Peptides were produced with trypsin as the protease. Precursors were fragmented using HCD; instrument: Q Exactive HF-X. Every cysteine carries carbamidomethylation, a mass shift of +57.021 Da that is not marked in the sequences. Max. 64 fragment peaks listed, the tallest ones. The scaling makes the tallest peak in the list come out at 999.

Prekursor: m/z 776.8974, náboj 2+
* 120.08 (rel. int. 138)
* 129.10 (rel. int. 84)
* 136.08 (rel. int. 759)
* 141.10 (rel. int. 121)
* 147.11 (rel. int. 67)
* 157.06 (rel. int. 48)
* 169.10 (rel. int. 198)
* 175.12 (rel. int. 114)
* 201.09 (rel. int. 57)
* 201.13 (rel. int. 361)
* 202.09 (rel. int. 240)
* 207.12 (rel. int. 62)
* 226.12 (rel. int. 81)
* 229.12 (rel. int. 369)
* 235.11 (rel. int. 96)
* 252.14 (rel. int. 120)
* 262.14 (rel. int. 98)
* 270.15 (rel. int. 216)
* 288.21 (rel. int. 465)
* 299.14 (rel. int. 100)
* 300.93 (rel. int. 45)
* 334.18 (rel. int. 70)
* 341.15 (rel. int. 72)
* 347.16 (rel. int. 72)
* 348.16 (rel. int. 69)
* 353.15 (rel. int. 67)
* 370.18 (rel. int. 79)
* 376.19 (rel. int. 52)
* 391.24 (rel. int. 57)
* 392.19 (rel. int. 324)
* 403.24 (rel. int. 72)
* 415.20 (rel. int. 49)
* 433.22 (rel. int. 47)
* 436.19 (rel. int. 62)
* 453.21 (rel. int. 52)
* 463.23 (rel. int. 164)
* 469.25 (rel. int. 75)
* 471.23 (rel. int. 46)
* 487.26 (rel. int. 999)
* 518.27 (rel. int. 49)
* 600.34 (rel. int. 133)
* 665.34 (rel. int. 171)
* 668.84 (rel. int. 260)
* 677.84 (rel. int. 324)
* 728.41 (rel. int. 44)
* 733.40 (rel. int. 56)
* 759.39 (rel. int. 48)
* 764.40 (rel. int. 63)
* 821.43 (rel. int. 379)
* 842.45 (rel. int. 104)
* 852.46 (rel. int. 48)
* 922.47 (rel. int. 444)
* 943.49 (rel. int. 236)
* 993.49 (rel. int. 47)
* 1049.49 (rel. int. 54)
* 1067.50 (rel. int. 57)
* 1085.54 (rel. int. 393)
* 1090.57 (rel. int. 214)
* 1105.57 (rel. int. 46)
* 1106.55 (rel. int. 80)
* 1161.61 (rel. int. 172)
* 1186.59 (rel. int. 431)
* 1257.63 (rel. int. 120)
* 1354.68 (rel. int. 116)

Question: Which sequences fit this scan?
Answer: DLYAFTNQLPQDK
Chance of being right: 0.99
Other candidates: none in contention

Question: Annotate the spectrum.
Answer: 147.11 -> y1; 262.14 -> y2; 487.26 -> y4; 600.34 -> y5; 728.41 -> y6; 842.45 -> y7; 943.49 -> y8; 1090.57 -> y9; 1161.61 -> y10; 229.12 -> b2; 392.19 -> b3; 463.23 -> b4; 129.10 -> y1-18; 469.25 -> y4-18; 201.13 -> a2; 207.12 -> int. YA-28; 226.12 -> int. PQ; 235.11 -> int. YA; 341.15 -> int. PQD; 120.08 -> immonium F; 136.08 -> immonium Y

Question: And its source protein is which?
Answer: rRNA methyltransferase (CNY62_11485, A0A1D2KW20, Brochothrix thermosphacta), residues 155 to 167; number of other genes with the same peptide: 1.

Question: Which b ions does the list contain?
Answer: b2, b3 and b4.

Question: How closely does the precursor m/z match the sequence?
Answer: Calculation gives m/z 776.8857, hence an error of +15.0 ppm.